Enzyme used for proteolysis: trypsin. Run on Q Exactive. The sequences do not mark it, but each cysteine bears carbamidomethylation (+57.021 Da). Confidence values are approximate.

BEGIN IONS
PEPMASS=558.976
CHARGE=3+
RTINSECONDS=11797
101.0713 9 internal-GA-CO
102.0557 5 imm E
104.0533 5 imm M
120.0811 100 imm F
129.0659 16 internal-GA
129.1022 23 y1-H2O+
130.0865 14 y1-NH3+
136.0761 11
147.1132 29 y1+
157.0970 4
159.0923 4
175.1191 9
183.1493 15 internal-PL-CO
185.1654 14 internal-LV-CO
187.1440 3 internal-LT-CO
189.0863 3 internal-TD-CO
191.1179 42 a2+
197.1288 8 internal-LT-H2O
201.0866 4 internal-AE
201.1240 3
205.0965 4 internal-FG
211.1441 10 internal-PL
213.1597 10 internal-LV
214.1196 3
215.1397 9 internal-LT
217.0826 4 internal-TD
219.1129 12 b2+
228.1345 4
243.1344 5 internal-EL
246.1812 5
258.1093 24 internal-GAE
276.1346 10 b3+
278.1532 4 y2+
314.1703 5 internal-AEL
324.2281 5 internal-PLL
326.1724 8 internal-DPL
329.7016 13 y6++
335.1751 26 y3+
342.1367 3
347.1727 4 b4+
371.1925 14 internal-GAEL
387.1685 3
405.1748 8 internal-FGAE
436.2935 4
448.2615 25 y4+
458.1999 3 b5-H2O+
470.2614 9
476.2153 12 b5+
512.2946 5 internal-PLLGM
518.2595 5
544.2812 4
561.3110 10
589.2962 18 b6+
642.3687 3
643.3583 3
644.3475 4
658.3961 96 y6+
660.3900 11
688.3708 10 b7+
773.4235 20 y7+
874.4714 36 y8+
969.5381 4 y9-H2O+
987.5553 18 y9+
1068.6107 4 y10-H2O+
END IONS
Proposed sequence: AFGAELVLTDPLLGMK (99%)
Chemical formula: C77H127N17O22S
Theoretical neutral mass: 1673.9062 Da
Explained intensity: 87%
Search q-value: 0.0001
Observed mass: 1673.906 Da
Stretches of unproven order: A1-F2, P11-L12